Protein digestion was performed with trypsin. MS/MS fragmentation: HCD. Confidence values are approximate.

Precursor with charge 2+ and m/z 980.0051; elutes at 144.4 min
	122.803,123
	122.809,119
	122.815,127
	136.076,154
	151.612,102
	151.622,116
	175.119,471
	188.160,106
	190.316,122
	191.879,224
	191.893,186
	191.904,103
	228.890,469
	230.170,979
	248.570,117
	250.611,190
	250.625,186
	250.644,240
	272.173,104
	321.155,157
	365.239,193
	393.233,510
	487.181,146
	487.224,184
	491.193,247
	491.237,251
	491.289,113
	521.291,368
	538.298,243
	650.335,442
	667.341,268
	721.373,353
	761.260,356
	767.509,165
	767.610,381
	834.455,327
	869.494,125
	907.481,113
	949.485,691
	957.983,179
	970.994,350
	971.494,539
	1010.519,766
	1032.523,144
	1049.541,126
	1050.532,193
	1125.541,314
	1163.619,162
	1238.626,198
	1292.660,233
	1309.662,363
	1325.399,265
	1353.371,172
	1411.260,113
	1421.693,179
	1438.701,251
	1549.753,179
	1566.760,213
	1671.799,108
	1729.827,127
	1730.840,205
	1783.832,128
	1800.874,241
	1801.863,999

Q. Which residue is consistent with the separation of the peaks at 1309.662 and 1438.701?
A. Observed difference: 129.039. Matching residue: glutamate (E). Residue mass: 129.043.

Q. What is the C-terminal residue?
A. R = arginine.

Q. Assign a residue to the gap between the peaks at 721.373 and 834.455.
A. The separation is 113.082, consistent with leucine or isoleucine (L/I) at residue mass 113.084.

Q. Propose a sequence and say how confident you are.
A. [+229.1629]-YQEAIDTIEESLYR, probability 99%

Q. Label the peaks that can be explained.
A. 175.119 = y1, 538.298 = y4, 667.341 = y5, 1010.519 = y8, 1125.541 = y9, 1238.626 = y10, 1309.662 = y11, 1438.701 = y12, 1566.760 = y13, 393.233 = b1, 521.291 = b2, 650.335 = b3, 721.373 = b4, 834.455 = b5, 949.485 = b6, 1050.532 = b7, 1163.619 = b8, 1292.660 = b9, 1421.693 = b10, 321.155 = y2-NH3, 1032.523 = b7-H2O, 365.239 = a1, 970.994 = precursor-H2O^2, 971.494 = precursor-NH3^2, 136.076 = Imm-Y, 230.170 = cleaved tag